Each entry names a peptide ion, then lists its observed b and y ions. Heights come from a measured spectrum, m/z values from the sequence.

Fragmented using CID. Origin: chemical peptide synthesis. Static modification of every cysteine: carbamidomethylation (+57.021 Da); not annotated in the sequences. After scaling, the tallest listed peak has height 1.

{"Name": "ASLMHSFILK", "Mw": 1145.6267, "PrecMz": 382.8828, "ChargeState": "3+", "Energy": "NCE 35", "peakList": [[607.38,0.01,"y5"],[538.30,0.50,"y9++"],[500.77,0.08,"b9++"],[494.79,1.00,"y8++"],[444.23,0.28,"b8++"],[438.24,0.20,"y7++"],[373.28,0.09,"y3"],[272.16,0.02,"b3"],[159.08,0.10,"b2"],[147.11,0.01,"y1"],[130.60,0.05,"y2++"]]}

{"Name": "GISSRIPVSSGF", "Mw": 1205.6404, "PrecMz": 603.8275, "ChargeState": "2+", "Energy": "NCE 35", "peakList": [[1041.57,0.07,"b11"],[1036.54,0.12,"y10"],[984.55,0.14,"b10"],[949.51,0.04,"y9"],[897.52,0.27,"b9"],[862.48,0.03,"y8"],[810.48,0.82,"b8"],[711.41,0.04,"b7"],[706.38,0.20,"y7"],[614.36,1.00,"b6"],[593.29,0.95,"y6"],[575.32,0.13,"y11++"],[521.29,0.45,"b11++"],[518.77,0.19,"y10++"],[501.28,0.36,"b5"],[496.24,0.03,"y5"],[492.78,0.10,"b10++"],[475.26,0.03,"y9++"],[449.26,0.01,"b9++"],[397.17,0.34,"y4"],[310.14,0.11,"y3"],[258.14,0.01,"b3"],[223.11,0.17,"y2"]]}

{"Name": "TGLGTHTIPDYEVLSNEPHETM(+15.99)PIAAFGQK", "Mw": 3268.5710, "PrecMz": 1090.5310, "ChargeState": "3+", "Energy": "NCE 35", "peakList": [[1827.88,0.14,"b17"],[1571.75,0.05,"y14"],[1499.72,0.14,"y27++"],[1497.76,0.14,"b14"],[1471.21,0.19,"y26++"],[1469.70,0.10,"b27++"],[1442.71,0.19,"y13"],[1420.68,0.10,"y25++"],[1384.67,0.14,"b13"],[1360.65,0.10,"b25++"],[1352.15,0.05,"y24++"],[1325.13,0.05,"b24++"],[1301.63,0.19,"y23++"],[1285.61,0.10,"b12"],[1268.59,0.05,"b23++"],[1245.09,1.00,"y22++"],[1220.06,0.05,"b22++"],[1208.60,0.10,"y11"],[1156.56,0.05,"b11"],[1146.54,0.14,"b21++"],[1139.05,0.19,"y20++"],[1079.56,0.10,"y10"],[1057.51,0.33,"y19++"],[1031.50,0.19,"b19++"],[993.50,0.24,"b10"],[978.51,0.19,"y9"],[943.46,0.10,"y17++"],[914.44,0.19,"b17++"],[886.92,0.05,"y16++"],[878.47,0.14,"b9"],[831.47,0.43,"y8"],[786.38,0.05,"y14++"],[781.42,0.48,"b8"],[734.42,0.10,"y7"],[721.86,0.24,"y13++"],[668.34,0.14,"b7"],[643.31,0.10,"b12++"],[621.34,0.14,"y6"],[567.29,0.10,"b6"],[550.30,0.19,"y5"],[479.26,0.14,"y4"],[332.19,0.05,"y3"]]}

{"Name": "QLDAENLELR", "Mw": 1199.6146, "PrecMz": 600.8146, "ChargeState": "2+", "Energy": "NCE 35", "peakList": [[1072.56,0.02,"y9"],[1026.51,0.04,"b9"],[959.48,0.68,"y8"],[913.43,0.09,"b8"],[844.45,0.29,"y7"],[784.38,0.05,"b7"],[773.42,0.68,"y6"],[671.30,0.03,"b6"],[644.37,1.00,"y5"],[557.26,0.12,"b5"],[536.79,0.03,"y9++"],[530.33,0.42,"y4"],[480.24,0.18,"y8++"],[428.21,0.06,"b4"],[422.73,0.08,"y7++"],[417.25,0.82,"y3"],[357.18,0.06,"b3"],[288.20,0.53,"y2"],[242.15,0.13,"b2"],[175.12,0.08,"y1"]]}

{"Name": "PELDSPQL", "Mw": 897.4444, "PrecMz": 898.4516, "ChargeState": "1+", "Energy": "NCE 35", "peakList": [[801.40,0.04,"y7"],[767.36,0.79,"b7"],[672.36,0.15,"y6"],[639.30,0.11,"b6"],[559.27,0.08,"y5"],[542.25,0.86,"b5"],[455.21,0.26,"b4"],[444.25,0.50,"y4"],[357.21,1.00,"y3"],[340.19,0.18,"b3"],[260.16,0.01,"y2"]]}